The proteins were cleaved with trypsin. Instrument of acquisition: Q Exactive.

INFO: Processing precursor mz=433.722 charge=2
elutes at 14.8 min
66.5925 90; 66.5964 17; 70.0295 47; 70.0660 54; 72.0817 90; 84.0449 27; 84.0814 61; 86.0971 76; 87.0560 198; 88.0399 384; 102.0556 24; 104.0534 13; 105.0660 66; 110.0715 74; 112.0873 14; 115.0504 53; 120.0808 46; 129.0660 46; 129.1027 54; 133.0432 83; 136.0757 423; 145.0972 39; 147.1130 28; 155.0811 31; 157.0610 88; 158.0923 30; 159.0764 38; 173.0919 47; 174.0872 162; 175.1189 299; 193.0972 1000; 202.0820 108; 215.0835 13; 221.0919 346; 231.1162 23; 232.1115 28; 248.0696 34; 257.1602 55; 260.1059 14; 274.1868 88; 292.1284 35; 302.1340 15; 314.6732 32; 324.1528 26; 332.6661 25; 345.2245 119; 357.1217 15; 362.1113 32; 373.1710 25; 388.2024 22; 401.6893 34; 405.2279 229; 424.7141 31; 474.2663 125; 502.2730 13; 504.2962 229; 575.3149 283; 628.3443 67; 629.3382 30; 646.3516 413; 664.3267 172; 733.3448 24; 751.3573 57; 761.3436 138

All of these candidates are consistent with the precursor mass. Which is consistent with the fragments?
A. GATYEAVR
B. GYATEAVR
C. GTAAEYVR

GYATEAVR, candidate B. Matches among the b and y ions: 5 for A, 8 for B and 3 for C.

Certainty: secure
Marked peaks: 193.10 -> a2, 136.08 -> Y immonium, 646.35 -> y6, 221.09 -> b2, 175.12 -> y1, 575.31 -> y5, 474.27 -> y4, 345.22 -> y3, 72.08 -> V immonium, 274.19 -> y2, 628.34 -> y6-18, 257.16 -> y2-17, 173.09 -> internal-AT, 145.10 -> internal-AT-28, 292.13 -> b3, 314.67 -> y6-18^2, 424.71 -> prec-18^2, 155.08 -> internal-AT-18, 158.09 -> y1-17, 84.04 -> E-18 immonium, 373.17 -> internal-ATEA, 102.06 -> E immonium, 302.13 -> internal-ATE, 112.09 -> R-17 immonium
Further peaks fit a co-eluting peptide: NSC(cam)VMVR/2 at m/z 433.20, with 202.08 -> b2, 362.11 -> b3, 405.23 -> y3, 504.30 -> y4, 664.33 -> y5, 751.36 -> y6